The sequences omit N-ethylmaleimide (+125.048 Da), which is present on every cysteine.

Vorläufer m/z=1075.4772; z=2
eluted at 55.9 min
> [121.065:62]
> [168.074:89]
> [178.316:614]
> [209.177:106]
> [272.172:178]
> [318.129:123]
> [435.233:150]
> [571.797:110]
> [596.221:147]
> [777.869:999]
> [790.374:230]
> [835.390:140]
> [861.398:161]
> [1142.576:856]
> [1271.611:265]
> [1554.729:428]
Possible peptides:
  TSEYDPADEPALASMHYPR (confidence 0.99)
Elemental formula: C93H136N24O33S
Precursor error: -1.1 ppm
Share of listed intensity explained: 81%
Cleavages seen: 9 of 18
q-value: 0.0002
Source protein: BY PROTMAP: gi|472588555|gb|EMS26027.1| NADH dehydrogenase (Ubiquinone) 1 beta subcomplex 8 [Rhodosporidium toruloides NP11] gi|647396344|emb|CDR38440.1| RHTO0S03e09538g1_1 [Rhodosporidium toruloides] (FGENESH: predicted gene_1.478, A0A0K3C7I1)
Taxon: Rhodotorula toruloides
Measured neutral mass: 2148.940 Da
Peak assignments: [(272.17, "y2"), (435.23, "y3"), (790.37, "y6"), (861.40, "y7"), (1142.58, "y10"), (571.80, "y10^2"), (1271.61, "y11"), (1554.73, "y14"), (777.87, "y14^2"), (835.39, "y15^2"), (318.13, "b3"), (596.22, "b5")]

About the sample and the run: Organisms in this study: Yarrowia lipolytica and Rhodotorula toruloides. Experimental condition: strain: IFO0880; material: cells; method: label-free data-dependent acquisition, Orbitrap Fusion Lumos. Protease used: trypsin. Peptides were fragmented with HCD.